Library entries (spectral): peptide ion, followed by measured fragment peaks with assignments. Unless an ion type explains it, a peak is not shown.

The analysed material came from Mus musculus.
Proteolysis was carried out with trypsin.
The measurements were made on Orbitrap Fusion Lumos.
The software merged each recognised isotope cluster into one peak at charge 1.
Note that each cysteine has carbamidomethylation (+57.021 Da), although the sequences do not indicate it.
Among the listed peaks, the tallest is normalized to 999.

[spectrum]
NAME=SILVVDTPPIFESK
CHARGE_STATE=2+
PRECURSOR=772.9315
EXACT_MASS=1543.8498
m/z;int;Ion
1132.583;999;y10
817.446;806;y7
1033.517;602;y9
314.206;491;b3
1231.655;402;y11
201.123;336;b2
918.491;266;y8
413.275;248;b4
213.159;213;internal LV
173.128;120;a2
120.081;119;imm. F
900.484;83;y8-H2O
185.165;77;internal LV-CO
129.102;49;y1-H2O
1114.583;49;y10-H2O
147.113;33;y1
Confidence: 99%

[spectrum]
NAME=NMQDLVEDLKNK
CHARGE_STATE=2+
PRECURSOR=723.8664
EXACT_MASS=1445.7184
m/z;int;Ion
1446.725;999;precursor
1073.578;198;y9
845.476;93;y7
1201.646;81;y10
746.404;68;y6
218.095;62;a2
601.324;47;y10^2+
958.554;41;y8
246.091;38;b2
1184.614;33;y10-NH3
261.155;25;y2
714.865;24;precursor-H2O^2+
374.149;24;b3
147.113;22;y1
389.250;21;y3
666.844;18;y11^2+
592.812;15;y10-NH3^2+
Confidence: 99%